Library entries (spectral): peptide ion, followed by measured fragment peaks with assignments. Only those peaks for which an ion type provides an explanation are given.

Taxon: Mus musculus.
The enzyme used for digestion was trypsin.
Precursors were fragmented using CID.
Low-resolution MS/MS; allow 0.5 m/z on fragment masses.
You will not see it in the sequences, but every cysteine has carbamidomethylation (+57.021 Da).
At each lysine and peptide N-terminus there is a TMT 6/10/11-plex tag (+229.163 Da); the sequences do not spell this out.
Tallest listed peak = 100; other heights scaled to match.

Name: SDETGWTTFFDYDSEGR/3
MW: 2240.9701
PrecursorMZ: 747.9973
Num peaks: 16
448.10 12 y4
545.17 24 b8-H2O(2+) or y5-H2O
563.06 13 y5
568.54 10 y9(2+)
618.87 100 y10(2+) or b9-H2O(2+)
627.46 7 b9(2+)
701.44 50 b10(2+)
726.20 20 y6
742.15 10 precursor-H2O(3+)
840.98 40 y7 or y14(2+)
897.86 9 b13(2+)
905.30 7 b6
941.51 9 b14(2+)
988.01 26 y8
1006.20 11 b7
1034.30 6 b16(2+)
How sure: almost certain, 99%

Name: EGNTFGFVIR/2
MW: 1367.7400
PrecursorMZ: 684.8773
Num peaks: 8
359.27 9 b1
676.03 100 precursor-H2O(2+)
738.40 7 y6
835.29 11 b6
982.42 17 b7
1010.47 19 y9
1081.42 21 b8
1194.56 20 b9
How sure: almost certain, 99%

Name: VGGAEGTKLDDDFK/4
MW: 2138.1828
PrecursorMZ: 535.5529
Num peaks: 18
262.14 14 y2(2+)
376.20 100 y1
377.19 28 y1 iso1
434.58 12 y5(2+)
491.26 25 y6(2+)
514.16 21 b4
523.18 41 y2
524.19 11 y2 iso1
579.59 89 b8(2+)
627.30 11 b9-H2O(2+)
636.26 22 b9(2+)
638.14 17 y3
643.15 15 b5
669.81 14 y7(2+)
684.78 12 b10-H2O(2+)
693.62 12 b10(2+)
753.21 24 y4
808.81 61 b12(2+)
How sure: almost certain, 99%

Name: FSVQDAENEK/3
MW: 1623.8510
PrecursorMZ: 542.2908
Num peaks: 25
310.15 18 y3(2+)
346.21 13 b4(2+)
374.73 11 y4(2+)
376.19 50 y1
403.62 19 b5(2+)
439.24 92 b6(2+)
494.74 10 b7-H2O(2+)
503.69 100 b7(2+)
505.13 24 y2
536.43 51 precursor-H2O(3+)
560.76 12 b8(2+)
563.16 11 b3
602.13 35 y3-NH3
603.09 7 y3-NH3 iso1
619.11 25 y3
620.09 8 y3 iso1
625.25 78 b9(2+) or y9(2+)
691.12 15 b4
692.15 4 b4 iso1
731.15 25 y4-NH3
732.32 4 y4-NH3 iso1
748.17 6 y4
806.21 16 b5
877.41 23 b6
1006.23 14 b7
How sure: almost certain, 99%